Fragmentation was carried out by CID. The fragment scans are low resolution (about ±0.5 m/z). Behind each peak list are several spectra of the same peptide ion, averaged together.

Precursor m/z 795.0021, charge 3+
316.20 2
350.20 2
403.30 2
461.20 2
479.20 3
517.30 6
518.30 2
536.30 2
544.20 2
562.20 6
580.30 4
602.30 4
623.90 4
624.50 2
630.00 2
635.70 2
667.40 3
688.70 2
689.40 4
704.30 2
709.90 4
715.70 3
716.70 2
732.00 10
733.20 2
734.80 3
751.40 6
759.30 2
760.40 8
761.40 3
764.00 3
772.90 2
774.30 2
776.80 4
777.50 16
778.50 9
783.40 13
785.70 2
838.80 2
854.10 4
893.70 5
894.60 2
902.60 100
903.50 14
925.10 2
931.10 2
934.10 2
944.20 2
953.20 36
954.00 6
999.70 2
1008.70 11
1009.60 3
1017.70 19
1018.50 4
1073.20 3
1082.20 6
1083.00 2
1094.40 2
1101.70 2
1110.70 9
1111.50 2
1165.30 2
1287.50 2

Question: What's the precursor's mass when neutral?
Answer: It comes to 2381.984 Da, via (m/z − 1.00728) × 3.

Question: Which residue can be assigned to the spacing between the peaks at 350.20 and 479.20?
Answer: The spacing of 129.00 matches glutamate (E), whose residue mass is 129.04.

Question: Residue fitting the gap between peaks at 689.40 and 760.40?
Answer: Subtraction gives 71.00, which matches the residue mass of alanine (A) (71.04).

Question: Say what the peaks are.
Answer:
y4: 403.30
y5: 517.30
y7: 689.40
y8: 760.40
y12++: 623.90
y14++: 732.00
y16++: 854.10
y17++: 902.60
y18++: 953.20
y19++: 1017.70
y20++: 1082.20
y21++: 1110.70
b3: 350.20
b4: 479.20
b5: 580.30
y19-H2O++: 1008.70
b5-H2O: 562.20
y5 isotope: 518.30
y8 isotope: 761.40

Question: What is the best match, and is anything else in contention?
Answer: {"YGEETPDESENRSEAGDNQGAK": "99%"}

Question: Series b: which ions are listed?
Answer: b3, b4 and b5.

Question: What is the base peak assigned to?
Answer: The signal at m/z 902.60 corresponds to y17++, namely the last 17 residues (PDESENRSEAGDNQGAK), charge 2+.